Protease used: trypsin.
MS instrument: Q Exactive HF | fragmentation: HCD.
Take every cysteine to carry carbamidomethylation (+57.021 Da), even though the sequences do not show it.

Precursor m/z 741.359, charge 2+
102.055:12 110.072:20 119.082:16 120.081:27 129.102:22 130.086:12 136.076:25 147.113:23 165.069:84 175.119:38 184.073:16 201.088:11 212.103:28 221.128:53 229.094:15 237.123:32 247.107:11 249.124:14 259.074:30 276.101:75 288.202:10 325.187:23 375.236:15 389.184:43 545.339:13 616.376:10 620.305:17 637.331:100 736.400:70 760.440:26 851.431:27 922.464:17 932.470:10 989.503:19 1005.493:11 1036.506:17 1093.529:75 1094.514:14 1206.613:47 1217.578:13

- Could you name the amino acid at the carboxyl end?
  Tyrosine, i.e. Y.

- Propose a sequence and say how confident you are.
  #1 M(ox)QLGNADVPTTRY, 0.99

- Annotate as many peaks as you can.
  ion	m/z
Y immonium	136.076
b2-CH4SO	212.103
b2-NH3	259.074
b2	276.101
b3-CH4SO	325.187
b3	389.184
y5-NH3	620.305
y5	637.331
y6	736.400
y7	851.431
y8	922.464
y9	1036.506
y10	1093.529
y11	1206.613